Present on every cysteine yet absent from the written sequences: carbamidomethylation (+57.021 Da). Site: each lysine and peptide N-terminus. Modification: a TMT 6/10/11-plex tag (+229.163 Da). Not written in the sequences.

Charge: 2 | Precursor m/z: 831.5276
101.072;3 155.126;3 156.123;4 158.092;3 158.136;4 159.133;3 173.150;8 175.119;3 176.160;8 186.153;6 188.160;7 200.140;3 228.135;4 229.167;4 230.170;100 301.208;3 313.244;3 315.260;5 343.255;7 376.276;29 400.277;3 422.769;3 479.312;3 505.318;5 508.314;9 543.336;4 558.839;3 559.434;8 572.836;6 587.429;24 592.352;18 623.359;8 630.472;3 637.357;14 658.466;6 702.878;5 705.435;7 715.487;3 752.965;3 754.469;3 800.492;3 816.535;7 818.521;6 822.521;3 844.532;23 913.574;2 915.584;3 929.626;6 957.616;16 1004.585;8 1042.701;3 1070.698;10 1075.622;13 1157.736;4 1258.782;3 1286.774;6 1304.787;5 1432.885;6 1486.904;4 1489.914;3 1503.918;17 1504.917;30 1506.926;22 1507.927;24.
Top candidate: KAGELISEK (high)
Modified residues: only the fixed ones
Theoretical neutral mass: 1661.0332 Da
Mass error: +4.5 ppm
Share of listed intensity explained: 55%
Precursor neutral mass: 1661.041 Da
Stretches of unproven order: none
What each peak is: y(1) (376.276) | y(2) (505.318) | y(3) (592.352) | y(4) (705.435) | y(5) (818.521) | y(7) (1004.585) | y(8) (1075.622) | b(1) (587.429) | b(2) (658.466) | b(3) (715.487) | b(4) (844.532) | b(4)(2+) (422.769) | b(5) (957.616) | b(5)(2+) (479.312) | b(6) (1070.698) | b(7) (1157.736) | b(8) (1286.774) | a(1) (559.434) | a(2) (630.472) | a(4) (816.535) | a(5) (929.626) | a(6) (1042.701) | a(8) (1258.782) | precursor-H2O(2+) (822.521) | intact tag (230.170)

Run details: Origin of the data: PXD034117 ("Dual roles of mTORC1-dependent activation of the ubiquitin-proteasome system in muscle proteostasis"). Sample origin: Mus musculus. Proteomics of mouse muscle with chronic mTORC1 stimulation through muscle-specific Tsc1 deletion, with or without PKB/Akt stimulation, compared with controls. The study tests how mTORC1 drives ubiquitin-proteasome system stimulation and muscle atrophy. Experimental condition: material: skeletal muscle. The digestion used trypsin. The measurements were made on Q Exactive HF.